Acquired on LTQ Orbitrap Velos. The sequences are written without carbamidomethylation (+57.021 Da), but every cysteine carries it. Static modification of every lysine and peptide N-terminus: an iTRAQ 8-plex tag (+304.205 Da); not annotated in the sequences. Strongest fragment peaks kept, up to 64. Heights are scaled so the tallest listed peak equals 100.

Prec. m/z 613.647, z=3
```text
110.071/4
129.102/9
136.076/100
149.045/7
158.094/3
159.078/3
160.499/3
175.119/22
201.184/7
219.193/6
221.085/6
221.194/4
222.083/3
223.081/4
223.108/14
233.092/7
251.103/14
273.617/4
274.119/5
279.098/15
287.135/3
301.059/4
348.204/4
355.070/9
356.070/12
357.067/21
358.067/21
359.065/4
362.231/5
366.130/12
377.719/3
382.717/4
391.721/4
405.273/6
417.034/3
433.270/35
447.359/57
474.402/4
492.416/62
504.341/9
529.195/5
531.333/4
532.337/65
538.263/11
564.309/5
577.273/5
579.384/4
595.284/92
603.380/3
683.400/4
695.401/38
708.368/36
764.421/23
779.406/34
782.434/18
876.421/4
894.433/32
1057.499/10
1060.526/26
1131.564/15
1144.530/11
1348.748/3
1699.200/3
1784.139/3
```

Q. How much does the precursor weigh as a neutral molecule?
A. The calculation (m/z − 1.00728) × 3 returns 1837.919 Da.

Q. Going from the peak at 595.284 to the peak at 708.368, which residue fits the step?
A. The observed gap, 113.084, agrees with the residue mass of leucine or isoleucine (L/I), 113.084.

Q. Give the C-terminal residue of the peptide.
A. R, that is, arginine.

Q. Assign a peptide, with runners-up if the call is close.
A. GAVYSYDAIGSFER [99%]

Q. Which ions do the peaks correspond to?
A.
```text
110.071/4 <unassigned>
129.102/9 <unassigned>
136.076/100 <imm Y>
149.045/7 <unassigned>
158.094/3 <y1-NH3+>
159.078/3 <unassigned>
160.499/3 <unassigned>
175.119/22 <y1+>
201.184/7 <unassigned>
219.193/6 <unassigned>
221.085/6 <unassigned>
221.194/4 <unassigned>
222.083/3 <unassigned>
223.081/4 <unassigned>
223.108/14 <int(YS-CO)>
233.092/7 <int(YS-H2O)>
251.103/14 <int(YS)>
273.617/4 <unassigned>
274.119/5 <unassigned>
279.098/15 <int(YD)>
287.135/3 <y2-NH3+>
301.059/4 <unassigned>
348.204/4 <unassigned>
355.070/9 <unassigned>
356.070/12 <unassigned>
357.067/21 <unassigned>
358.067/21 <unassigned>
359.065/4 <unassigned>
362.231/5 <b1+>
366.130/12 <int(SYD)>
377.719/3 <unassigned>
382.717/4 <unassigned>
391.721/4 <unassigned>
405.273/6 <a2+>
417.034/3 <unassigned>
433.270/35 <b2+>
447.359/57 <unassigned>
474.402/4 <unassigned>
492.416/62 <unassigned>
504.341/9 <a3+>
529.195/5 <int(YSYD)>
531.333/4 <unassigned>
532.337/65 <b3+>
538.263/11 <y4+>
564.309/5 <unassigned>
577.273/5 <y5-H2O+>
579.384/4 <unassigned>
595.284/92 <y5+>
603.380/3 <unassigned>
683.400/4 <unassigned>
695.401/38 <b4+>
708.368/36 <y6+>
764.421/23 <b5-H2O+>
779.406/34 <y7+>
782.434/18 <b5+>
876.421/4 <y8-H2O+>
894.433/32 <y8+>
1057.499/10 <y9+>
1060.526/26 <b7+>
1131.564/15 <b8+>
1144.530/11 <y10+>
1348.748/3 <unassigned>
1699.200/3 <unassigned>
1784.139/3 <unassigned>
```